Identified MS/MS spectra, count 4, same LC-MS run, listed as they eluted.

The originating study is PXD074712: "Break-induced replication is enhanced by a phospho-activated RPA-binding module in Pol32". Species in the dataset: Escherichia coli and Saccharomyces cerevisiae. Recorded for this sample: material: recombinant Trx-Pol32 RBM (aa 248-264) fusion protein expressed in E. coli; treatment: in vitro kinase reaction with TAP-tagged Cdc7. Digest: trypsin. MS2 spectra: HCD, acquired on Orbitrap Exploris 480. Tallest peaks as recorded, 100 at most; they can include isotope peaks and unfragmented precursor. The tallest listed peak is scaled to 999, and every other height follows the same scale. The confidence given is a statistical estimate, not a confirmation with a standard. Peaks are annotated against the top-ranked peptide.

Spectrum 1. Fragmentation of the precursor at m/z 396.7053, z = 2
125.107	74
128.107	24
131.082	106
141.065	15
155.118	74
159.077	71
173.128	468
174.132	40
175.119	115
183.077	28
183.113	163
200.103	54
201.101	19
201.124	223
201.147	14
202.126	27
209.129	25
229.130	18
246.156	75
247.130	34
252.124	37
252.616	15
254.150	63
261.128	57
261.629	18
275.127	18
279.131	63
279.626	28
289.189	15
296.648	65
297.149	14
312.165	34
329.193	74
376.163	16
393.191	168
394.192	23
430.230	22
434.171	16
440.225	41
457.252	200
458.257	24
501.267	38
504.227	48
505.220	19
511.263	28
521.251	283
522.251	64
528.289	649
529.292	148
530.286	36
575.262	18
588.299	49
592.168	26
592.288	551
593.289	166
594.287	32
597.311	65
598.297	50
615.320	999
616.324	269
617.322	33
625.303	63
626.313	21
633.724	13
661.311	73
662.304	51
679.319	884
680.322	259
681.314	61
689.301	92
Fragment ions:
y6-CH4SO+ 615.320
y6+ 679.319
y5-CH4SO+ 528.289
y5+ 592.288
a2+ 173.128
y4+ 521.251
y6-CH4SO+ isotope 616.324
y6+ isotope 680.322
b2+ 201.124
y4-CH4SO+ 457.252
y3+ 393.191
y5+ isotope 593.289
b2-H2O+ 183.113
y5-CH4SO+ isotope 529.292
y1+ 175.119
int SA-CO 131.082
y2+ 246.156
y3-CH4SO+ 329.193
y6-H2O+ 661.311
int SA 159.077
y5++ 296.648
y4+ isotope 522.251
b3-H2O+ 254.150
y4++ 261.128
int AQ 200.103
y4-NH3+ 504.227
a2+ isotope 174.132
y6-CH4SO+ 2nd isotope 617.322
y5+ 2nd isotope 594.287
b2+ isotope 202.126
y4-CH4SO+ isotope 458.257
y3+ isotope 394.192
y4++ isotope 261.629
y5-NH3+ 575.262
y2-NH3+ 229.130
y3-NH3+ 376.163
int SAQM(+15.99) 434.171
y4-NH3++ 252.616
int SA-H2O 141.065
y5++ isotope 297.149
Possible peptides:
- LSAQM(+15.99)AR (confidence 99%)
Theoretical neutral mass: 791.3960 Da | Share of listed intensity explained: 85% | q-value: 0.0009 | Precursor neutral mass: 791.396 Da | Stretches of unproven order: none

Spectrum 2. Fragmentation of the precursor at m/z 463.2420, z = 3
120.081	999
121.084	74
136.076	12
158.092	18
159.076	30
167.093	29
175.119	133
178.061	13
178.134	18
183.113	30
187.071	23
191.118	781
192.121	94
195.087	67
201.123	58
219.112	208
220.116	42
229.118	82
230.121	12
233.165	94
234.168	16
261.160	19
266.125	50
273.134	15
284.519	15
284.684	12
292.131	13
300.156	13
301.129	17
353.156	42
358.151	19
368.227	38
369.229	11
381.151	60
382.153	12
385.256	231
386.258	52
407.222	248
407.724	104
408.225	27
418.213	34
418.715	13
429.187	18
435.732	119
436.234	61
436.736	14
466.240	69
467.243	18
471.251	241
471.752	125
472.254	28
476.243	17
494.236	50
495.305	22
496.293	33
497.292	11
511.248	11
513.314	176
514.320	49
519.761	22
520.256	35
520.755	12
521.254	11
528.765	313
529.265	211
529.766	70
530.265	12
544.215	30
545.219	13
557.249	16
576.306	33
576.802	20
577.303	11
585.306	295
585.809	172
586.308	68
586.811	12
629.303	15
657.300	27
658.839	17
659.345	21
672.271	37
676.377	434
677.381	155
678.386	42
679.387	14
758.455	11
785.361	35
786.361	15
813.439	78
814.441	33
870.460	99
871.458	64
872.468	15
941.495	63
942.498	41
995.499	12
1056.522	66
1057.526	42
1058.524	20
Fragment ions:
imm F 120.081
a2+ 191.118
y5+ 676.377
y9++ 528.765
y10++ 585.306
y6++ 407.222
y8++ 471.251
y3+ 385.256
y9++ isotope 529.265
b2+ 219.112
y4+ 513.314
y10++ isotope 585.809
y5+ isotope 677.381
y1+ 175.119
y8++ isotope 471.752
y7++ 435.732
y6++ isotope 407.724
y7+ 870.460
a2+ isotope 192.121
int FL-CO 233.165
int LD 229.118
y6+ 813.439
imm F isotope 121.084
y9++ 2nd isotope 529.766
y10++ 2nd isotope 586.308
int GH 195.087
y9+ 1056.522
y7+ isotope 871.458
y8+ 941.495
y7++ isotope 436.234
int DAGH 381.151
int LD-CO 201.123
y3+ isotope 386.258
int AGH 266.125
y4+ isotope 514.320
y9+ isotope 1057.526
y5+ 2nd isotope 678.386
b2+ isotope 220.116
y8+ isotope 942.498
y3-NH3+ 368.227
y9-NH3++ 520.256
y10-H2O++ 576.306
y4-NH3+ 496.293
y6+ isotope 814.441
int DA-CO 159.076
int GH-CO 167.093
y8++ 2nd isotope 472.254
y6++ 2nd isotope 408.225
int DA 187.071
y9-H2O++ 519.761
y4-H2O+ 495.305
y5-NH3+ 659.345
y9+ 2nd isotope 1058.524
int FL 261.160
int GHY 358.151
y1-NH3+ 158.092
int HYQ 429.187
y11++ 658.839
int HY 301.129
int FL-CO isotope 234.168
int HY-CO 273.134
y7+ 2nd isotope 872.468
y5+ 3rd isotope 679.387
y7++ 2nd isotope 436.736
int YQ 292.131
int LDA 300.156
y10++ 3rd isotope 586.811
int DAGH isotope 382.153
int LD isotope 230.121
y9++ 3rd isotope 530.265
y9-NH3++ isotope 520.755
imm Y 136.076
y3-NH3+ isotope 369.229
y9-NH3++ 2nd isotope 521.254
y4-NH3+ isotope 497.292
Possible peptides:
- AFLDAGHYQPLR (confidence 99%)
Theoretical neutral mass: 1386.7044 Da | Share of listed intensity explained: 92% | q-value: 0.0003 | Precursor neutral mass: 1386.704 Da | Stretches of unproven order: P10-L11

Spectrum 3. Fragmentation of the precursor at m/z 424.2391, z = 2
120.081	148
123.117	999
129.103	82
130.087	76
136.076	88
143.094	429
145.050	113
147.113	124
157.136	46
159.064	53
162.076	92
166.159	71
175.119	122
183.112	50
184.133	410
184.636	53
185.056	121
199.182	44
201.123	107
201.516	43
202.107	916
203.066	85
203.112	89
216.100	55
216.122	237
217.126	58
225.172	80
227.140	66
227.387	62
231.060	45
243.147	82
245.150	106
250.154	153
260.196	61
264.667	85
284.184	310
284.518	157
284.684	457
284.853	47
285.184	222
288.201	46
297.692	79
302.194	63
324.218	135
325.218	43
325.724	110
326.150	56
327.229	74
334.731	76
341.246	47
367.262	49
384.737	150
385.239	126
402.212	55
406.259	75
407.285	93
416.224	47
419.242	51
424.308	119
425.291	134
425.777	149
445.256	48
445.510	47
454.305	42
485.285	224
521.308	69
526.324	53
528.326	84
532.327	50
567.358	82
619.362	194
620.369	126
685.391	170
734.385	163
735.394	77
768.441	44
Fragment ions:
y5+ 619.362
y6+ 734.385
y5+ isotope 620.369
y1+ 175.119
a2+ 201.123
y6+ isotope 735.394
y3-NH3+ 402.212
y3+ 419.242
y4+ 532.327
y2+ 288.201
Possible peptides:
- LDSLMLR (confidence 90%)
Theoretical neutral mass: 846.4633 Da | Share of listed intensity explained: 10% | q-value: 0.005 | Precursor neutral mass: 846.464 Da | Stretches of unproven order: none

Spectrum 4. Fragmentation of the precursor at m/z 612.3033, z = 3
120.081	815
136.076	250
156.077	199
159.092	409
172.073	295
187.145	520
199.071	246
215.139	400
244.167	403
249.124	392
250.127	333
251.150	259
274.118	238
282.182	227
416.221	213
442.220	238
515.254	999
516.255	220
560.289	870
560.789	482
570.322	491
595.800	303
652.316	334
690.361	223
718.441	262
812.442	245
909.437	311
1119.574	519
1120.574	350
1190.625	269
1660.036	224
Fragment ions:
y4+ 515.254
y9++ 560.289
y9+ 1119.574
y9++ isotope 560.789
imm W 159.092
y4-H2O++ 249.124
y9+ isotope 1120.574
y5+ 652.316
y7+ 909.437
y10++ 595.800
b2+ 172.073
y10+ 1190.625
int SW 274.118
int APL 282.182
y4+ isotope 516.255
Possible peptides:
- GNTSWVAPLAWHPENR (confidence 90%)
Theoretical neutral mass: 1833.8911 Da | Share of listed intensity explained: 54% | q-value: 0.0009 | Precursor neutral mass: 1833.888 Da | Stretches of unproven order: G1-N2, T3-V6, P8-L9, A10-W11, P13-R16